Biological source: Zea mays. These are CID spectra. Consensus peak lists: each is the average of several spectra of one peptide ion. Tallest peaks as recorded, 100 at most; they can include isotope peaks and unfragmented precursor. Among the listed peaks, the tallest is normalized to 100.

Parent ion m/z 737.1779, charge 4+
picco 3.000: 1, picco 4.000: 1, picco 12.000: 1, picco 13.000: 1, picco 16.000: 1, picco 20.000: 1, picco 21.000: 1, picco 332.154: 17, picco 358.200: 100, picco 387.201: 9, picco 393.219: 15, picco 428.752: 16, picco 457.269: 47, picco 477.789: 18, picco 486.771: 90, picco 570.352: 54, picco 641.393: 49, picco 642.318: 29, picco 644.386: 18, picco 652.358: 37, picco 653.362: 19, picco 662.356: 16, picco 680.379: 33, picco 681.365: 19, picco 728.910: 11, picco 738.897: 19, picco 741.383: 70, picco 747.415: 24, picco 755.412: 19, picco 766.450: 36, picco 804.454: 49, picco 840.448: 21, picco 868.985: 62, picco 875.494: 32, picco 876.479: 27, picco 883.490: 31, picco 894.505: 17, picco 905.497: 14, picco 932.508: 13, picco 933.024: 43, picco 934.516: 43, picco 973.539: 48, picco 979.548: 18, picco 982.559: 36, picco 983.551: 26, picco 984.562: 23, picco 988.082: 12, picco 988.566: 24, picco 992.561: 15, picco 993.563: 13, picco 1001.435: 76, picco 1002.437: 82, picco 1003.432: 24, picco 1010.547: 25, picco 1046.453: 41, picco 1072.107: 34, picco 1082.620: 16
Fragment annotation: 358.20 [y4], 486.77 [y10²⁺], 868.99 [y17²⁺], 570.35 [y6], 804.45 [y8], 641.39 [y7], 973.54 [y20-H2O²⁺], 457.27 [y5], 933.02 [y19²⁺], 652.36 [PSKPLE internal], 982.56 [b9], 875.49 [y9], 883.49 [b8], 642.32 [PLGQM[Oxidation]V internal], 983.55 [b9+i], 984.56 [b9+2i], 653.36 [PSKPLE internal+i], 332.15 [PAY internal]
Possible peptides: {"LKPLGQM[Oxidation]VVVGAPSKPLELPAYAIVPGGK": "probable"}
Modifications: oxidation on M7; Molecular formula: C137H229N33O36S; Share of listed intensity explained: 48%; Bond coverage: 11 of 28